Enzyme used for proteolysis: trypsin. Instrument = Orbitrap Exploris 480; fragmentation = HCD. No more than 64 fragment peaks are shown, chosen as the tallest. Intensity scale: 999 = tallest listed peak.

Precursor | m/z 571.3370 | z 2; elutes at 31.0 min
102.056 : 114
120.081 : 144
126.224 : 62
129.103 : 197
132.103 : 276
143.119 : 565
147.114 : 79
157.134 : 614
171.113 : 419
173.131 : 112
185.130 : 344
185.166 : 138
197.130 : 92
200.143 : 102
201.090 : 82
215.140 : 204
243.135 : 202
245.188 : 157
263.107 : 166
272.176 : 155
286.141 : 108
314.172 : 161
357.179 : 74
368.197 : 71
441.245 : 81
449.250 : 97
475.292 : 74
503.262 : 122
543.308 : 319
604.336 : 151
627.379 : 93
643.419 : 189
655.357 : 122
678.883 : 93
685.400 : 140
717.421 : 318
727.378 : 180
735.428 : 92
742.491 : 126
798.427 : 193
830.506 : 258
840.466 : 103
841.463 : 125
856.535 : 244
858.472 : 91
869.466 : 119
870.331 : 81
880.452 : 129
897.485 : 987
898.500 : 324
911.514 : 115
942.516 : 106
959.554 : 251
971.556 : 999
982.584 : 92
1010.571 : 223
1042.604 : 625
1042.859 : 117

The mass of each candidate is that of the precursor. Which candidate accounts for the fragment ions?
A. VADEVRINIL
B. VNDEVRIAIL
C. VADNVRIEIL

Option C.

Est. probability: 0.99
Identified fragments:
102.06 → immonium E
132.10 → y1
143.12 → a2
171.11 → b2
215.14 → IE-CO internal
243.14 → IE internal
245.19 → y2
286.14 → b3
449.25 → b8^2
643.42 → y5
655.36 → b6
742.49 → y6
856.54 → y7
880.45 → b8-NH3
897.49 → b8
971.56 → y8
1010.57 → b9
1042.60 → y9